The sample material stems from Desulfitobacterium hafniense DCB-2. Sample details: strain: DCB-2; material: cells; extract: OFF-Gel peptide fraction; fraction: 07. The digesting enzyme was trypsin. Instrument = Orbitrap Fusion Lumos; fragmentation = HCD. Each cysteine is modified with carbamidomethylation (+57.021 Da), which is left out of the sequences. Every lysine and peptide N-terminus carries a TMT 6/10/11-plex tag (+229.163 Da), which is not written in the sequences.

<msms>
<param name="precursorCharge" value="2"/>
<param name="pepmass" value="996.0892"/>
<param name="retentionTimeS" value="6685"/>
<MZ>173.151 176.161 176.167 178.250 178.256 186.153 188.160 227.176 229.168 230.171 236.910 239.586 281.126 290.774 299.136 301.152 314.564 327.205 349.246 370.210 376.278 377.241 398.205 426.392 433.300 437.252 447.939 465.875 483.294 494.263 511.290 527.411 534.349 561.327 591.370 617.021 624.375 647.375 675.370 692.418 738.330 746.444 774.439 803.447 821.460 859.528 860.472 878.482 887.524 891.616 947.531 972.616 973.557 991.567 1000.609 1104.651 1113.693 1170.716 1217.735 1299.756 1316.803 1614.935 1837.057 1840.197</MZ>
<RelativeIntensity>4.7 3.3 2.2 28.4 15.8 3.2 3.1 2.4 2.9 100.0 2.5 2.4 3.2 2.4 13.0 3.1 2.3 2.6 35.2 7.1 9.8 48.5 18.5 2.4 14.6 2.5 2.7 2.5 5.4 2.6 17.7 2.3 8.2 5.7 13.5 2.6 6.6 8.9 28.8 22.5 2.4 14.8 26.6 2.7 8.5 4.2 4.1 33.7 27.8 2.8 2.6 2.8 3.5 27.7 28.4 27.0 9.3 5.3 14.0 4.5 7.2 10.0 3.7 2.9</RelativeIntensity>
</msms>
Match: FPSNVLLLGETGTGK
Posterior probability: 99%
Molecular formula: C85[13C]8H153N19[15N]2O26
Monoisotopic mass: 1990.1505 Da
Mass error: +6.7 ppm
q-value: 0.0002
Protein: Sigma54 specific transcriptional regulator, Fis family (Dhaf_1014, B8FYI7)
Species: Desulfitobacterium hafniense
Observed mass: 1990.164 Da
Residues whose order the peaks leave open: P2-S3
Assigned peaks: y1 at 376.278, y2 at 433.300, y3 at 534.349, y4 at 591.370, y5 at 692.418, y6 at 821.460, y7 at 878.482, y8 at 991.567, y9 at 1104.651, y10 at 1217.735, y11 at 1316.803, y14 at 1614.935, b1 at 377.241, b3 at 561.327, b4 at 675.370, b5 at 774.439, b6 at 887.524, b7 at 1000.609, b8 at 1113.693, b9 at 1170.716, b10 at 1299.756, y6-18 at 803.447, y7-18 at 860.472, y8-18 at 973.557, a1 at 349.246, a4 at 647.375, a5 at 746.444, a6 at 859.528, a7 at 972.616, internal LL at 227.176, internal PSN-18 at 281.126, internal PSN at 299.136, internal SNV at 301.152, internal NVL at 327.205, internal PSNV at 398.205, internal PSNVL at 511.290, internal PSNVLL at 624.375, cleaved tag at 230.171